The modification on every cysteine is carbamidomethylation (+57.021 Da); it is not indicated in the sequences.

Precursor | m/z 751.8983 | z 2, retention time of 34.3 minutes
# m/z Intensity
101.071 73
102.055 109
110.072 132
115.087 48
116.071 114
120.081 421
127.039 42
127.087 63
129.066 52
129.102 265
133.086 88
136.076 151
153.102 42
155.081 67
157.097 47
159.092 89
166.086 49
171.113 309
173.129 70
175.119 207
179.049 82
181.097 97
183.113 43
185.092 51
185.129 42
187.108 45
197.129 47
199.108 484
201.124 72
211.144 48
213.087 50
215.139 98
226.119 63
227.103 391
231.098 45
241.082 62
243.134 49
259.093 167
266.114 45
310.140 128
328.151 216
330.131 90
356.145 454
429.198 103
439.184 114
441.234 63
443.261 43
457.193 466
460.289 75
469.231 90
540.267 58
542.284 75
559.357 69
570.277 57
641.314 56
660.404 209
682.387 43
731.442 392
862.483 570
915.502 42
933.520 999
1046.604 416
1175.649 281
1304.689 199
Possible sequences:
#1 TPEEIAMATVTALR (prob. 99%)
PTMs: none; Molecular formula: C64H111N17O22S; Calculated mass: 1501.7810 Da; Share of listed intensity explained: 76%; Bonds covered: 10 of 13; Protein: Fructose-bisphosphate aldolase C (ALDOC, P09972); Position in protein: 245-258; Species: Homo sapiens; Measured neutral mass: 1501.782 Da
Peak identities: 102.055 [imm E], 171.113 [a2], 173.129 [internal-TV-CO], 175.119 [y1], 181.097 [b2-H2O], 183.113 [internal-TV-H2O], 185.129 [internal-IA], 199.108 [b2], 201.124 [internal-TV], 215.139 [internal-EI-CO], 227.103 [internal-PE], 231.098 [internal-EE-CO], 241.082 [internal-EE-H2O], 243.134 [internal-EI], 259.093 [internal-EE], 310.140 [b3-H2O], 328.151 [b3], 356.145 [internal-PEE], 429.198 [a4], 439.184 [b4-H2O], 443.261 [y4-NH3], 457.193 [b4], 460.289 [y4], 469.231 [internal-PEEI], 540.267 [internal-PEEIA], 542.284 [a5], 559.357 [y5], 570.277 [b5], 641.314 [b6], 660.404 [y6], 731.442 [y7], 862.483 [y8], 915.502 [y9-H2O], 933.520 [y9], 1046.604 [y10], 1175.649 [y11], 1304.689 [y12]

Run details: Species: Homo sapiens. Sample details: strain: EBV-transformed B-lymphoblastoid cell line; material: cells; medium: RPMI with 10% fetal calf serum; extract: HLA-DQ bound peptides, anti-DQ affinity purification and acid elution; method: nano-LC C18, Q Exactive data-dependent acquisition, positive mode. Fragmented using HCD.